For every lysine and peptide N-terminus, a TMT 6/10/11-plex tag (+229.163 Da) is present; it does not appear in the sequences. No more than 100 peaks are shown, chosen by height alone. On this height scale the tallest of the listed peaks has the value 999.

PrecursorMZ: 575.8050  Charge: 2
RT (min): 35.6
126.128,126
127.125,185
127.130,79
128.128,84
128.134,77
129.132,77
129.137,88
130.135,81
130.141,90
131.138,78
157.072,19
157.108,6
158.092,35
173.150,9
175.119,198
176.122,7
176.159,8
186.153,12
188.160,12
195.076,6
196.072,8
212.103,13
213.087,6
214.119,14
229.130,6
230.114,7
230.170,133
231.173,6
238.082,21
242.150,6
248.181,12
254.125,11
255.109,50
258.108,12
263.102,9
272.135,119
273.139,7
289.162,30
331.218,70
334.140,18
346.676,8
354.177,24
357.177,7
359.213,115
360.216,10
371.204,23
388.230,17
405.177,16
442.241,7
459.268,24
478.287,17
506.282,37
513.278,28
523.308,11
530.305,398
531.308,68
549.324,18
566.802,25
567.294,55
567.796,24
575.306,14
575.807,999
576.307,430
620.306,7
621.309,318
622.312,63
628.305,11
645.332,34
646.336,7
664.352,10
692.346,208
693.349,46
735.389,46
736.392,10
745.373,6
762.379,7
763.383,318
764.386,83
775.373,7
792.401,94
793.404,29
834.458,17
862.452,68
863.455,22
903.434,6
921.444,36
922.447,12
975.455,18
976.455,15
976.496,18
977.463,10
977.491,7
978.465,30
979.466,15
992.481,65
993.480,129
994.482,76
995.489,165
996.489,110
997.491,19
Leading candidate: EFDAAVNR
Estimated confidence: near certain, 99%
Modified residues: only the fixed ones
Chemical formula: C47[13C]4H80N13[15N]O16
Precursor error: -2.3 ppm
Share of listed intensity explained: 84%
Backbone bonds with an ion: 7 of 7
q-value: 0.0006
Source protein: Short stop, isoform H (shot, A1Z9J3)
Protein positions: 5906-5913
Protein's organism: Drosophila melanogaster
Precursor neutral mass: 1149.595 Da
Peak identities: 175.119 y1 +R, 289.162 y2 +N, 388.230 y3 +V, 459.268 y4 +A, 530.305 y5 +A, 645.332 y6 +D, 792.401 y7 +F, 359.213 b1 +E, 506.282 b2 +F, 621.309 b3 +D, 692.346 b4 +A, 763.383 b5 +A, 862.452 b6 +V, 976.496 b7 +N, 157.108 y1-H2O, 158.092 y1-NH3, 272.135 y2-NH3, 371.204 y3-NH3, 442.241 y4-NH3, 513.278 y5-NH3, 628.305 y6-NH3, 775.373 y7-NH3, 745.373 b5-H2O, 331.218 a1, 478.287 a2, 664.352 a4, 735.389 a5, 834.458 a6, 566.802 prec-H2O^2+, 567.294 prec-NH3^2+, 575.807 prec^2+, 214.119 int(VN), 242.150 int(AAV), 258.108 int(DAA), 263.102 int(FD), 334.140 int(FDA), 357.177 int(DAAV), 405.177 int(FDAA), 230.170 cleaved tag, 126.128 tag reporter, 127.125 tag reporter, 127.130 tag reporter, 128.128 tag reporter, 128.134 tag reporter, 129.132 tag reporter, 129.137 tag reporter, 130.135 tag reporter, 130.141 tag reporter, 131.138 tag reporter, 176.122 y1 iso1, 231.173 cleaved tag iso1, 273.139 y2-NH3 iso1, 360.216 b1 iso1, 531.308 y5 iso1, 567.796 prec-NH3^2+ iso1, 576.307 prec^2+ iso1, 622.312 b3 iso1, 646.336 y6 iso1, 693.349 b4 iso1, 736.392 a5 iso1, 764.386 b5 iso1, 793.404 y7 iso1, 863.455 b6 iso1, 977.491 b7 iso1

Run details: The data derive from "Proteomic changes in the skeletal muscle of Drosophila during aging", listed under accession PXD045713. Organism(s): Drosophila melanogaster. Conditions of this sample: run type: fraction series; strain: w1118; material: thorax (skeletal muscle), male; mixed conditions: age 1 week and 8 weeks; fraction: 3. Digestion of the proteins employed trypsin. Peptides were fragmented with HCD and the spectra were recorded on Orbitrap Fusion.